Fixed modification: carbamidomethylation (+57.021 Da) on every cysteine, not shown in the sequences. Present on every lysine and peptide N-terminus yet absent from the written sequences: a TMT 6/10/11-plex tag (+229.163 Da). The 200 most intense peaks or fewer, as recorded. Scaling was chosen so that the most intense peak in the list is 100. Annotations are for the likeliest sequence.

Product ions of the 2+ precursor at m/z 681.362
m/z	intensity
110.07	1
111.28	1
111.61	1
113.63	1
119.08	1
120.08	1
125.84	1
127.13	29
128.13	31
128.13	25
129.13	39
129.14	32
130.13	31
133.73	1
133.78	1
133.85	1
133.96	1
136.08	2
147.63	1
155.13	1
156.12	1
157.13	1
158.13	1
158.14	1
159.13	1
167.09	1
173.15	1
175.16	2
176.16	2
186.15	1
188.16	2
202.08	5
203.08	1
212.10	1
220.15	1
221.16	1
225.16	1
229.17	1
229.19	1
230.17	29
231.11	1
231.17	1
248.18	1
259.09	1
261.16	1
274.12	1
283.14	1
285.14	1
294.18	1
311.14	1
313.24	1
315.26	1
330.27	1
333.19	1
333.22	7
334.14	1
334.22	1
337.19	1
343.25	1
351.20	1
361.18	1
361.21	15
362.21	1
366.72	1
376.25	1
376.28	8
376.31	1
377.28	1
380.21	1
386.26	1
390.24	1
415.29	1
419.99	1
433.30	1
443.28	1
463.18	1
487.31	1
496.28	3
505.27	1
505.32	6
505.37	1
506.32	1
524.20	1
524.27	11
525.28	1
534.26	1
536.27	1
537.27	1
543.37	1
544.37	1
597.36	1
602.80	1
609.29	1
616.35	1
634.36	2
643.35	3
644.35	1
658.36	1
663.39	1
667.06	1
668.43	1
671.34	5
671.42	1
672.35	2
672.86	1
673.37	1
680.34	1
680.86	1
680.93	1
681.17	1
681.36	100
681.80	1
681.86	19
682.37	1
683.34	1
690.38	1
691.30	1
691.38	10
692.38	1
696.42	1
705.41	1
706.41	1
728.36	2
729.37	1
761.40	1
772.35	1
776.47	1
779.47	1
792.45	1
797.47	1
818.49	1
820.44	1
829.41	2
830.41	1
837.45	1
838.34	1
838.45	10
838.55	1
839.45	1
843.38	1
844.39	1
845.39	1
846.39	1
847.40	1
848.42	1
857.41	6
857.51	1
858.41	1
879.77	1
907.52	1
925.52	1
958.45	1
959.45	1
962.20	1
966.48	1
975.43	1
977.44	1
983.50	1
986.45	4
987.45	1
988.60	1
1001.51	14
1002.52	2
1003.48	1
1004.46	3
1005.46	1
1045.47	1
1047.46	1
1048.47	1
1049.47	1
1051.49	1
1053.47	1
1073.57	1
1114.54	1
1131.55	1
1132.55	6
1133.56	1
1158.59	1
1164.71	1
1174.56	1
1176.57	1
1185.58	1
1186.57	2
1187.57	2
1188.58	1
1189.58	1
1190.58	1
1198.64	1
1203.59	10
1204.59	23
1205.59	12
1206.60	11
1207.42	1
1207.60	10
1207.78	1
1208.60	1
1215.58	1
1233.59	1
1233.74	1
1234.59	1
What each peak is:
376.28	y1
505.32	y2
634.36	y3
691.38	y4
838.45	y5
1001.51	y6
361.21	b1
524.27	b2
671.34	b3
728.36	b4
857.41	b5
986.45	b6
487.31	y2-H2O
616.35	y3-H2O
673.37	y4-H2O
337.19	y4-H2O^2
820.44	y5-H2O
983.50	y6-H2O
333.22	a1
496.28	a2
643.35	a3
829.41	a5
958.45	a6
681.36	precursor^2
259.09	EE internal
283.14	YF-CO internal
311.14	YF internal
334.14	FGE internal
463.18	FGEE internal
120.08	F immonium
136.08	Y immonium
230.17	cleaved tag
127.13	tag reporter
128.13	tag reporter
128.13	tag reporter
129.13	tag reporter
129.14	tag reporter
130.13	tag reporter
231.17	cleaved tag M+1
334.22	a1 M+1
362.21	b1 M+1
377.28	y1 M+1
506.32	y2 M+1
525.28	b2 M+1
644.35	a3 M+1
681.86	precursor^2 M+1
682.37	precursor^2 M+2
692.38	y4 M+1
729.37	b4 M+1
830.41	a5 M+1
839.45	y5 M+1
858.41	b5 M+1
959.45	a6 M+1
987.45	b6 M+1
1002.52	y6 M+1
Putative peptide: MYFGEEK
Confidence: 99%
Formula: C57[13C]8H98N10[15N]2O17S
Calculated monoisotopic mass: 1360.7103 Da
Bonds covered: 6 of 6
Residues the ladder does not order: none

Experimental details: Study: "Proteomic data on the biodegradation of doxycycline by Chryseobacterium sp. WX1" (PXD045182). Organism of origin: Chryseobacterium sp. P567. Sample details: strain: WX1; material: cells; time: 24 h; medium: doxycycline degradation medium. Protease for the digest: trypsin. Fragment spectra were generated by HCD and measured on Orbitrap Exploris 480.